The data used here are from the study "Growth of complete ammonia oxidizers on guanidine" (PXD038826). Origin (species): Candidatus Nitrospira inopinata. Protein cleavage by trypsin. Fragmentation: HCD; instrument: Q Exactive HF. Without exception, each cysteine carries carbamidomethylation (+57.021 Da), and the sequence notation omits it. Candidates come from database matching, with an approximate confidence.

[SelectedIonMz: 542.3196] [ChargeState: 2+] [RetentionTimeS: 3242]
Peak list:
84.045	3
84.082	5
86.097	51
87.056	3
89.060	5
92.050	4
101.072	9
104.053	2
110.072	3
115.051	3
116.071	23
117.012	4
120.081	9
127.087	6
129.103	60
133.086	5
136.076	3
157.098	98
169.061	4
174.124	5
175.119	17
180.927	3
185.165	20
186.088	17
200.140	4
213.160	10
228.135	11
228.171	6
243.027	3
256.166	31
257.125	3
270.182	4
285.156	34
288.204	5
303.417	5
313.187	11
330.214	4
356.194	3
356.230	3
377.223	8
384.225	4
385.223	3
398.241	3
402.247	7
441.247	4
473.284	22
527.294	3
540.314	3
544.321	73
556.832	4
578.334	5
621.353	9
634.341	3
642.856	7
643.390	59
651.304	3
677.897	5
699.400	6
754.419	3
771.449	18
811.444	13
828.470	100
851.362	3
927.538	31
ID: [+43.0058]-LVGQVAANLR [probable]
Modifications: carbamylation on the N-terminus | Calculated monoisotopic mass: 1082.6196 Da | Precursor mass error: +4.6 ppm | Organism: Candidatus Nitrospira | Precursor neutral mass: 1082.625 Da | Residues whose order the peaks leave open: none
Interpreted peaks:
828.470 → y8
157.098 → b1
544.321 → y5
129.103 → a1
643.390 → y6
86.097 → imm. L/I
285.156 → internal VGQ
927.538 → y9
256.166 → b2
473.284 → y4
771.449 → y7
175.119 → y1
186.088 → internal GQ
811.444 → y8-NH3
313.187 → b3
228.135 → internal QV
101.072 → imm. Q
402.247 → y3
228.171 → a2
288.204 → y2
441.247 → b4
200.140 → internal QV-CO
384.225 → internal VGQV
540.314 → b5
527.294 → y5-NH3
754.419 → y7-NH3
84.045 → imm. Q-NH3
385.223 → y3-NH3
356.194 → internal GQVA
87.056 → imm. N
257.125 → internal AAN